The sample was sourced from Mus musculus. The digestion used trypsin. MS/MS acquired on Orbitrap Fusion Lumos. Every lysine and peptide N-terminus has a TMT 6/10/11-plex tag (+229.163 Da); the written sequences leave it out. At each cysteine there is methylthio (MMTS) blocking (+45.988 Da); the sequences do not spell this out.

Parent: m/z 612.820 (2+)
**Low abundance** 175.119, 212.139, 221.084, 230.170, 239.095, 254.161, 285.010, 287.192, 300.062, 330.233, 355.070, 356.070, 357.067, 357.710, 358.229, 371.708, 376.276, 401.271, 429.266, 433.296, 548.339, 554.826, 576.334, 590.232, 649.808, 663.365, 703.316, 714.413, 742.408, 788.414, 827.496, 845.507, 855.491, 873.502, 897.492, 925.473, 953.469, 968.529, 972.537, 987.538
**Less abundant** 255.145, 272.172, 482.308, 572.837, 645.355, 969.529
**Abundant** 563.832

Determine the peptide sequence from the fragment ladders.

Since the precursor at m/z 612.820 has charge 2+, its neutral mass is 1223.625 Da.

In the y series, reading runs from the C-terminus and begins at water plus a proton (19.018):
y1 175.119: +156.101 = R
y2 272.172: +97.053 = P
y4 482.308: +210.136 = a mass that would fit L/I + P
The whole peptide (MH+) lies 742.32 above the last y ion, matching residues left unassigned

b series, read from the N-terminus, beginning at a proton (1.007):
b1 287.192: +286.185 = G with the terminal +229.16
b2 358.229: +71.037 = A
b3 429.266: +71.037 = A
b4 576.334: +147.068 = F
b? 953.469: +377.135 = residues left unassigned
Remaining mass between the last b ion and MH+ - H2O: 253.15 = a mass that would fit P + R

Between the cleavages of b 576.334 and y 482.308, by the precursor mass: 167.00 = S(+79.97)

What the steps support is GAAFS(ph)[210.136]PR; they leave the rest open.

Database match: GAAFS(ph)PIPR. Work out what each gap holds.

- PI: calculated 210.137, observed 210.136
Peptide mass: 1223.627 Da (calculated).

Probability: 99%
Assigned peaks: y1+ (175.119) | cleaved tag (230.170) | y2-H2O+ (254.161) | y2-NH3+ (255.145) | y2+ (272.172) | b1+ (287.192) | a2+ (330.233) | b2+ (358.229) | a3+ (401.271) | b3+ (429.266) | y4+ (482.308) | a4+ (548.339) | precursor-H3PO4++ (563.832) | b4+ (576.334) | b5-H3PO4+ (645.355) | b6-H3PO4+ (742.408) | b7-H3PO4+ (855.491) | a7+ (925.473) | b7+ (953.469)